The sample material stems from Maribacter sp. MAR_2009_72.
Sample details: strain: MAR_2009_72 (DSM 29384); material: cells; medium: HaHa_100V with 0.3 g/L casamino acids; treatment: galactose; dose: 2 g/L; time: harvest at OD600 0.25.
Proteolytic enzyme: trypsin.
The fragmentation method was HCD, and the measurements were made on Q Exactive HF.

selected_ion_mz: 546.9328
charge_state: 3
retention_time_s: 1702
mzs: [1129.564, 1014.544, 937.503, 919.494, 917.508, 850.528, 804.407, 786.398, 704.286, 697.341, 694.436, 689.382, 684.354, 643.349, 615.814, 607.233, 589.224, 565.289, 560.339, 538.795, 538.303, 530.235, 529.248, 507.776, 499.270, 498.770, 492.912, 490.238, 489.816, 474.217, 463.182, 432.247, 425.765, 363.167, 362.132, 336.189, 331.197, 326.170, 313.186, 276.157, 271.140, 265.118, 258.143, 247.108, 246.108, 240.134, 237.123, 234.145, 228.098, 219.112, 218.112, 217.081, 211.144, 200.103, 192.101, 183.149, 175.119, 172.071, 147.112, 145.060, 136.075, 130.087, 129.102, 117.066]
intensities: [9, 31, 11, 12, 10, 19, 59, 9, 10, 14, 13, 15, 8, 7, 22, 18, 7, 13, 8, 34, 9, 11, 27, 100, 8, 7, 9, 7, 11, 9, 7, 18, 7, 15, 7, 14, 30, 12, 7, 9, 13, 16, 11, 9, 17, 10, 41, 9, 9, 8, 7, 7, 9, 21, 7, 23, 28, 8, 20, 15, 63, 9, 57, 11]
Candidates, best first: {"SGTYTDPIDEKTPSK": "firm, 99%"}
Modifications: none
Calculated monoisotopic mass: 1637.7784 Da
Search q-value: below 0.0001
Neutral mass: 1637.777 Da
Labelled peaks:
a2: 117.066
y1-18: 129.102
y1-17: 130.087
Imm-Y: 136.075
b2: 145.060
y1: 147.112
int. PI-28: 183.149
int. PI: 211.144
int. TD: 217.081
a3: 218.112
b3-18: 228.098
y2: 234.145
int. TY-28: 237.123
int. EK-18: 240.134
b3: 246.108
int. TY-18: 247.108
int. EK: 258.143
int. TY: 265.118
y3-18: 313.186
int. DPI: 326.170
y3: 331.197
y6-18^2: 336.189
y4: 432.247
int. DEKT: 474.217
y9-18^2: 498.770
y9-18^2 M+1: 499.270
y9^2: 507.776
y5: 560.339
y10^2: 565.289
b6-18: 607.233
y11^2: 615.814
int. PIDEKT: 684.354
y6: 689.382
y12^2: 697.341
b7-18: 704.286
y7-18: 786.398
y7: 804.407
y9: 1014.544
y10: 1129.564